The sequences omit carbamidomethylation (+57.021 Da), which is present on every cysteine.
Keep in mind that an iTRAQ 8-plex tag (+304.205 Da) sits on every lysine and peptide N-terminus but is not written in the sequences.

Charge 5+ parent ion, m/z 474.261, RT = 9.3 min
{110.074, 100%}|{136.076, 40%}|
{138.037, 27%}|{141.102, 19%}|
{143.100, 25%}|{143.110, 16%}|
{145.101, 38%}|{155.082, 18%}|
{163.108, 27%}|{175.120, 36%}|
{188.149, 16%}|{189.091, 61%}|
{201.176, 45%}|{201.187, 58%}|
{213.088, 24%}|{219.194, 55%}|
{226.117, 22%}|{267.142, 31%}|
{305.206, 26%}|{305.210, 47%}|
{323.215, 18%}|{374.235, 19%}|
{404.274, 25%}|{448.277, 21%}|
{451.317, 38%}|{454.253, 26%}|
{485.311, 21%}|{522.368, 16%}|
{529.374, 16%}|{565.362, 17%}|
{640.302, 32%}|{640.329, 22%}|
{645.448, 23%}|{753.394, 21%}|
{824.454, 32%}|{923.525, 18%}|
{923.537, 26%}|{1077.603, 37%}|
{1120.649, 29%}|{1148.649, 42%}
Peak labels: 175.12 [y1]; 454.25 [y4]; 640.33 [y6]; 753.39 [y7]; 824.45 [b4]; 923.54 [b5]; 1077.60 [b7]; 1148.65 [b8]; 1120.65 [a8]; 226.12 [int. PGA]; 110.07 [H immonium]; 305.21 [intact tag]
Peptide: ERPHVPGAIAGPQLGEAAHR (fairly high)
PTMs: only the fixed ones
Theoretical neutral mass: 2366.2874 Da
Intensity explained: 36%
Observed mass: 2366.269 Da
Residues the ladder does not order: E1-H4, P6-G7, I9-Q13, G15-E16, A17-H19

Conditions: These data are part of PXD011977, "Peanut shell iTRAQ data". The sample is from Arachis hypogaea. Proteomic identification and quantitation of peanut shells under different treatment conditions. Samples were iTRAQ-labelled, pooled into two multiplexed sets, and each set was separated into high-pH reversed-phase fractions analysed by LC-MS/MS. Conditions of this sample: run type: fraction series; material: shell; extract: high-pH reversed-phase peptide fraction; itraq channels: mixed treatment conditions. Digested with trypsin. The instrument in this experiment was TripleTOF 5600.